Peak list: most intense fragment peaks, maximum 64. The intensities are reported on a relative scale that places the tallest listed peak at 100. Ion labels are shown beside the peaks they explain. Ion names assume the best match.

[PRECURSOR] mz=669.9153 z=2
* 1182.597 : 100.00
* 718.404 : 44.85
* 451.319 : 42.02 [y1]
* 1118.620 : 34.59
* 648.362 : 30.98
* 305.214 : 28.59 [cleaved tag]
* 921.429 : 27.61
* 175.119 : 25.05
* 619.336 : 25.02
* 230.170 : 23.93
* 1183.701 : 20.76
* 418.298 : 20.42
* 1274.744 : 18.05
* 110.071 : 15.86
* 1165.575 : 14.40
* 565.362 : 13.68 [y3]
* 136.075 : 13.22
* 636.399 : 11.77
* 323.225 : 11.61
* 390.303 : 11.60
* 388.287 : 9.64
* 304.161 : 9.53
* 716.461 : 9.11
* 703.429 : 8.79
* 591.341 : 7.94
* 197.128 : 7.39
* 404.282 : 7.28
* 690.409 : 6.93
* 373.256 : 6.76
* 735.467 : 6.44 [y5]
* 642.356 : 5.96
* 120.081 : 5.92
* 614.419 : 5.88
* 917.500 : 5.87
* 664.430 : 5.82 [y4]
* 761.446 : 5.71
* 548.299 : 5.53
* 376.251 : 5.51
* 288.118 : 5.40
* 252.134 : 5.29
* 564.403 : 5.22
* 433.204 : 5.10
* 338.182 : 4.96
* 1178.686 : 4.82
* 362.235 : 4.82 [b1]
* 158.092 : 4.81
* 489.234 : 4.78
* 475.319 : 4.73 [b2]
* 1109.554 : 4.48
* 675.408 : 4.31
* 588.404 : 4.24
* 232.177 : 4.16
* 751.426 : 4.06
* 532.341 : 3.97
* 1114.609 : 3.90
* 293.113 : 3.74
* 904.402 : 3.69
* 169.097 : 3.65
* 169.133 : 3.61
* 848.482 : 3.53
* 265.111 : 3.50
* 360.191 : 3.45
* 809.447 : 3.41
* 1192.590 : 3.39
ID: [+304.2071]-GIEAVGGK[+304.2071], 0.85; none of these, 0.15
Chemical formula: C47[13C]14H105N11[15N]4O17
Precursor mass error: -0.3 ppm
Residues the ladder does not order: none

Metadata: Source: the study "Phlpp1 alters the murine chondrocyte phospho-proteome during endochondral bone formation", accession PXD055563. Source organism: Mus musculus. Sample conditions: material: chondrocytes; extract: total protein (unenriched); fraction: 09. The proteins underwent trypsin digestion. The spectra were recorded on Orbitrap Fusion Lumos.